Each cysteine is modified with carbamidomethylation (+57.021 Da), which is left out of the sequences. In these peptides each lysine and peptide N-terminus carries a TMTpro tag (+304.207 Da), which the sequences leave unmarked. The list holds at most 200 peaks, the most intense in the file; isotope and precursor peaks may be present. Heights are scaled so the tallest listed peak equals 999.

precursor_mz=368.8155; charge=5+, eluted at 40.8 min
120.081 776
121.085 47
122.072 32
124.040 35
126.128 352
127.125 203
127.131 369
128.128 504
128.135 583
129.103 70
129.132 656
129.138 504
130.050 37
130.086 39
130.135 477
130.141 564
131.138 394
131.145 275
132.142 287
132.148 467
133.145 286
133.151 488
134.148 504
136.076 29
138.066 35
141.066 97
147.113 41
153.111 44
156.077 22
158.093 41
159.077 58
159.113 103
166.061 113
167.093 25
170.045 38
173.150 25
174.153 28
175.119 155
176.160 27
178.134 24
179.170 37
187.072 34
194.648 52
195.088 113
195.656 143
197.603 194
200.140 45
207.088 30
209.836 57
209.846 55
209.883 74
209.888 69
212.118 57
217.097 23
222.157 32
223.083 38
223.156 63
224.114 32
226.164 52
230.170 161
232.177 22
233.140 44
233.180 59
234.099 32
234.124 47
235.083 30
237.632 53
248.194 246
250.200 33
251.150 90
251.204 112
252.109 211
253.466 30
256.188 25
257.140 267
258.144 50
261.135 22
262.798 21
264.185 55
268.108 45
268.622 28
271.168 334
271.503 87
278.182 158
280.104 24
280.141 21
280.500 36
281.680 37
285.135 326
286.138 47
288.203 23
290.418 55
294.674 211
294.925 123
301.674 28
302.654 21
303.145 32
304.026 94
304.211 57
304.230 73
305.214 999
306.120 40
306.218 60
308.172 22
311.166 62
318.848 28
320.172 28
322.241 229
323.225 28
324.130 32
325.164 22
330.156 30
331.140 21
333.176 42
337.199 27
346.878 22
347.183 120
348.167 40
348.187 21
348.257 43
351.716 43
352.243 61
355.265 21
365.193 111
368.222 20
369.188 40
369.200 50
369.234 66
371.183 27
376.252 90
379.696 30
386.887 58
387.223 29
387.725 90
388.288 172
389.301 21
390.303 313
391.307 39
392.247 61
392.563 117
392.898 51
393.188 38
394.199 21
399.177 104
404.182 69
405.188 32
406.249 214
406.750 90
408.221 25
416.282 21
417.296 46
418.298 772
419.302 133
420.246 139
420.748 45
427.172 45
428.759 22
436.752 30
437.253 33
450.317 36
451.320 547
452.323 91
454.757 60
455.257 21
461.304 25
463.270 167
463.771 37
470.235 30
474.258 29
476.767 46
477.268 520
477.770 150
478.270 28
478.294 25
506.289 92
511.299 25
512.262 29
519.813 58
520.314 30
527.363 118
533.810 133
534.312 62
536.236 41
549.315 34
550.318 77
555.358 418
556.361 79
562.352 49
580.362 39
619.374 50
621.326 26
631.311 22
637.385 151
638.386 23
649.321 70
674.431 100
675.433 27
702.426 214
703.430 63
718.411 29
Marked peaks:
451.320  y1 +K
226.164  y1++
580.362  y2 +E
637.385  y3 +G
387.725  y4++ +H
418.298  b1 +I
555.358  b2 +H
278.182  b2++
702.426  b3 +F
351.716  b3++
420.246  b4++ +H
280.500  b4+++
477.268  b5++ +N
533.810  b6++ +L
562.352  y2-H2O
281.680  y2-H2O++
619.374  y3-H2O
390.303  a1
527.363  a2
674.431  a3
306.120  internal-HGE-H2O
308.172  internal-LHG
324.130  internal-HGE
365.193  internal-HNL
399.177  internal-FHN
512.262  internal-FHNL
536.236  internal-HFHN
120.081  F immonium
305.214  tag ion
126.128  reporter ion
127.125  reporter ion
127.131  reporter ion
128.128  reporter ion
128.135  reporter ion
129.132  reporter ion
129.138  reporter ion
130.135  reporter ion
130.141  reporter ion
131.138  reporter ion
131.145  reporter ion
132.142  reporter ion
132.148  reporter ion
133.145  reporter ion
133.151  reporter ion
134.148  reporter ion
121.085  F immonium iso1
306.218  tag ion iso1
391.307  a1 iso1
419.302  b1 iso1
420.748  b4++ iso1
452.323  y1 iso1
477.770  b5++ iso1
478.270  b5++ iso2
534.312  b6++ iso1
556.361  b2 iso1
638.386  y3 iso1
675.433  a3 iso1
703.430  b3 iso1
Candidate peptides: {"IHFHNLHGEK": "firm"}
Mods: only the fixed ones; Chemical formula: C72[13C]14H132N20[15N]4O20; Theoretical neutral mass: 1839.0401 Da; Backbone bonds with an ion: 9 of 9; Precursor neutral mass: 1839.041 Da

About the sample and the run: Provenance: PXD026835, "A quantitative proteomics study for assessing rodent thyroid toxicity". The sample is from Rattus norvegicus. Enzyme: trypsin. The spectra come from Q Exactive HF, and fragmentation was by HCD.